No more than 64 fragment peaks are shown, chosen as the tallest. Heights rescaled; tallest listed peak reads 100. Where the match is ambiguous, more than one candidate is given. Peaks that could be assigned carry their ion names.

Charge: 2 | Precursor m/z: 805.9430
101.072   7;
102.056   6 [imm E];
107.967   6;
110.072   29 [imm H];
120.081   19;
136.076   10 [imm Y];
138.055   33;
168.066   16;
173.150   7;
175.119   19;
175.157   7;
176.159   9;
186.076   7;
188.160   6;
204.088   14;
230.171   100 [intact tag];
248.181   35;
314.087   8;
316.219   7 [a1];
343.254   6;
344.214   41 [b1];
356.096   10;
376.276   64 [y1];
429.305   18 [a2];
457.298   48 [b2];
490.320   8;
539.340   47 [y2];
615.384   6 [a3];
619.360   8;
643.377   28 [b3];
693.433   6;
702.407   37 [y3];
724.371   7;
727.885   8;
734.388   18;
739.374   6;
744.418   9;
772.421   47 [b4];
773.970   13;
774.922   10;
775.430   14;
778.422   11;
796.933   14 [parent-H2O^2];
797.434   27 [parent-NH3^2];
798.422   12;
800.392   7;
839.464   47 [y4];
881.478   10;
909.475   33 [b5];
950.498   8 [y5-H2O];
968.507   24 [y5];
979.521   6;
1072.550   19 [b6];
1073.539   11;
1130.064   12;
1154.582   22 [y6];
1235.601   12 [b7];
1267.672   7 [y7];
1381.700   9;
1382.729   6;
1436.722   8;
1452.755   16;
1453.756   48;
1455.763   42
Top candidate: (+229.16)-NLWEHYYK(+229.16)
Confidence: 99%
Could also be: none close
Elemental formula: C72[13C]8H113N15[15N]2O18
Calculated monoisotopic mass: 1609.8659 Da
Error: +3.5 ppm
Bonds covered: 7 of 7
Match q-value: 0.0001
From protein: ADP-ribosylation factor-like protein 6 (Arl6, A0ABK0LT77)
Position in protein: 107-114
Protein's organism: Rattus norvegicus
Observed mass: 1609.871 Da
Residues whose order the peaks leave open: none

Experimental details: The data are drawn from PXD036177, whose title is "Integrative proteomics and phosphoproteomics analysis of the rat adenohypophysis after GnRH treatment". Sample from Rattus norvegicus. Experimental condition: material: adenohypophysis; multiplexed conditions: negative control and GnRH (gonadorelin) treated. Proteolysis: trypsin. The fragmentation method was HCD, and the measurements were made on Q Exactive HF.